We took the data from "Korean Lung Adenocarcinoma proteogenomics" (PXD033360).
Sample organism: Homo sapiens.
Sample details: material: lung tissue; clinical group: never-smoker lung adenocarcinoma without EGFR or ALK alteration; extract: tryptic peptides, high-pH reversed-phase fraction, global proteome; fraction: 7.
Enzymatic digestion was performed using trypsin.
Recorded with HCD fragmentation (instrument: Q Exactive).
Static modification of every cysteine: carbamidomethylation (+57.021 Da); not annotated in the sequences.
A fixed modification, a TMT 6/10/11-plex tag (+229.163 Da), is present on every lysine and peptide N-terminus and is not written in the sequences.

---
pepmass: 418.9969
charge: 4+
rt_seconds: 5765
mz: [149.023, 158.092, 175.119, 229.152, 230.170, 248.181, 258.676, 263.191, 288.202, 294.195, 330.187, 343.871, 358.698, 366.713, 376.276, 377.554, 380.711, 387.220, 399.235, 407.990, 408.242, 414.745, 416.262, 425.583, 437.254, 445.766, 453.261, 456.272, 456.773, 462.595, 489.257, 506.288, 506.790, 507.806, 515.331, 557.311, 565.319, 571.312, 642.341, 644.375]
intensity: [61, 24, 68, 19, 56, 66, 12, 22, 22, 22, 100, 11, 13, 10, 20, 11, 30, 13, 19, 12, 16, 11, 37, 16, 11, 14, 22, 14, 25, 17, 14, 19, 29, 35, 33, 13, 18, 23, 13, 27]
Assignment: RGTDTLREVQLR
Probability: 0.99
Chemical formula: C67[13C]4H126N23[15N]O22
Calculated monoisotopic mass: 1671.9583 Da
Mass error: +0.1 ppm
Bond coverage: 9 of 11
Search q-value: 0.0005
Precursor neutral mass: 1671.958 Da
Annotation: 175.119 [y1]; 288.202 [y2]; 416.262 [y3]; 515.331 [y4]; 644.375 [y5]; 507.806 [y8++]; 565.319 [y9++]; 330.187 [b4++]; 380.711 [b5++]; 437.254 [b6++]; 343.871 [b7+++]; 462.595 [b10+++]; 158.092 [y1-NH3]; 399.235 [y3-NH3]; 642.341 [b4-NH3]; 506.790 [b7-NH3++]; 571.312 [b8-NH3++]; 230.170 [intact tag]